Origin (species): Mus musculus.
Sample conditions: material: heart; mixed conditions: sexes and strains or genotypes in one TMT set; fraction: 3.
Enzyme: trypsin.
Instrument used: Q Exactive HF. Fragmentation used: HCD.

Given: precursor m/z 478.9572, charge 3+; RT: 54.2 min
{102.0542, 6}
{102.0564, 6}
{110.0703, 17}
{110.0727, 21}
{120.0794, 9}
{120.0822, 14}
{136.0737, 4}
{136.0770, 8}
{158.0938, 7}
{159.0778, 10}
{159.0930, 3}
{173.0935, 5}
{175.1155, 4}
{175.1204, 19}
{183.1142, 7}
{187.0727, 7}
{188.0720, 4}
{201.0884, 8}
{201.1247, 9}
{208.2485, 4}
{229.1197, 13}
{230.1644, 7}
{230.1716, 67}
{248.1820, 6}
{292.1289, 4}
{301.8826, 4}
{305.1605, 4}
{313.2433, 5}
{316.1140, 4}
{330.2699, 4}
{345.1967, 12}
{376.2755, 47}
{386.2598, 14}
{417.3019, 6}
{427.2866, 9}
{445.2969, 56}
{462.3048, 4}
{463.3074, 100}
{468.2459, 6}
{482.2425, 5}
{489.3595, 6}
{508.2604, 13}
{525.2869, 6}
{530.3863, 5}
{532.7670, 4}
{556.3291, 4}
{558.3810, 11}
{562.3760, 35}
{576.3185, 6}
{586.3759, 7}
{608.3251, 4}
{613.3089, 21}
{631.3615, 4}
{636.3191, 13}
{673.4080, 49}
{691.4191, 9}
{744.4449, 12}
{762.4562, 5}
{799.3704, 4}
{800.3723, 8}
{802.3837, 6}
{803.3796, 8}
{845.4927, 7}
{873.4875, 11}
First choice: SK(+229.16)LDAEVSK(+229.16)
Est. probability: 0.99
Could also be: none
Modifications: a TMT 6/10/11-plex tag on K2 and a TMT 6/10/11-plex tag on K9
Monoisotopic mass: 1433.8495 Da
Matched intensity: 62%
Bond coverage: 7 of 8
Residues whose order the peaks leave open: S1-K2
Matched peaks: 376.2755 is y1 +K(+229.16) | 463.3074 is y2 +S | 562.3760 is y3 +V | 691.4191 is y4 +E | 762.4562 is y5 +A | 445.2969 is b2 +SK(+229.16) | 558.3810 is b3 +L | 673.4080 is b4 +D | 744.4449 is b5 +A | 873.4875 is b6 +E | 427.2866 is b2-H2O | 417.3019 is a2 | 530.3863 is a3 | 845.4927 is a6 | 159.0778 is int(DA-CO) | 173.0935 is int(AE-CO) | 187.0727 is int(DA) | 201.0884 is int(AE) | 201.1247 is int(LD-CO) | 229.1197 is int(LD) | 316.1140 is int(DAE) | 586.3759 is int(K(+229.16)LD) | 102.0542 is immonium E | 230.1716 is cleaved tag